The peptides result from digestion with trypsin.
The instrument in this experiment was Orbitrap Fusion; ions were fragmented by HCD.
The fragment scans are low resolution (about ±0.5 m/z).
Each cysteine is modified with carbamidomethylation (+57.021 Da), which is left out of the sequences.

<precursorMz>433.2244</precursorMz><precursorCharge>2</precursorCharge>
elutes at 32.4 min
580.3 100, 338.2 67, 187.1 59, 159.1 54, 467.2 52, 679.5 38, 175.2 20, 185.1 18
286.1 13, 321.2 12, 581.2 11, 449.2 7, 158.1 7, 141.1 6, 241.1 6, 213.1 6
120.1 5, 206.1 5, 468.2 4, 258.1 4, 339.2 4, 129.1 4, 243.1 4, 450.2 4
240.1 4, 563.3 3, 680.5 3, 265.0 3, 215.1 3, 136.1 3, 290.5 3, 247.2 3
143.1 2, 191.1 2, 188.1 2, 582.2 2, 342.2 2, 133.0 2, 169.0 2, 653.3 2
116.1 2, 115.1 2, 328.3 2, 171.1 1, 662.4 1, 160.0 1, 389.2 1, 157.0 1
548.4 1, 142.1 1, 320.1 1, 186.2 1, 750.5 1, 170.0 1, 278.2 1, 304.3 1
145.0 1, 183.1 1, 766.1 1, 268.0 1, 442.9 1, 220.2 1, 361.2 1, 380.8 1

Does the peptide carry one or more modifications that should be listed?
No modifications to list.

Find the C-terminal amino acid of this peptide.
Arginine, symbol R.

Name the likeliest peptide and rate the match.
DAVIEYR
Confidence: firm, 99%

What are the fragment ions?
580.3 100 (y4), 338.2 67 (y2), 187.1 59 (b2), 159.1 54 (a2), 467.2 52 (y3), 679.5 38 (y5), 175.2 20 (y1), 185.1 18 (unassigned)
286.1 13 (b3), 321.2 12 (y2-17), 581.2 11 (y4 13C), 449.2 7 (y3-18), 158.1 7 (y1-17), 141.1 6 (unassigned), 241.1 6 (unassigned), 213.1 6 (unassigned)
120.1 5 (unassigned), 206.1 5 (unassigned), 468.2 4 (y3 13C), 258.1 4 (a3), 339.2 4 (unassigned), 129.1 4 (unassigned), 243.1 4 (unassigned), 450.2 4 (unassigned)
240.1 4 (unassigned), 563.3 3 (y4-17), 680.5 3 (y5 13C), 265.0 3 (unassigned), 215.1 3 (unassigned), 136.1 3 (Imm-Y), 290.5 3 (unassigned), 247.2 3 (unassigned)
143.1 2 (unassigned), 191.1 2 (unassigned), 188.1 2 (unassigned), 582.2 2 (unassigned), 342.2 2 (unassigned), 133.0 2 (unassigned), 169.0 2 (unassigned), 653.3 2 (unassigned)
116.1 2 (unassigned), 115.1 2 (unassigned), 328.3 2 (unassigned), 171.1 1 (unassigned), 662.4 1 (unassigned), 160.0 1 (unassigned), 389.2 1 (unassigned), 157.0 1 (unassigned)
548.4 1 (unassigned), 142.1 1 (unassigned), 320.1 1 (unassigned), 186.2 1 (unassigned), 750.5 1 (unassigned), 170.0 1 (unassigned), 278.2 1 (unassigned), 304.3 1 (unassigned)
145.0 1 (unassigned), 183.1 1 (unassigned), 766.1 1 (unassigned), 268.0 1 (unassigned), 442.9 1 (unassigned), 220.2 1 (unassigned), 361.2 1 (unassigned), 380.8 1 (unassigned)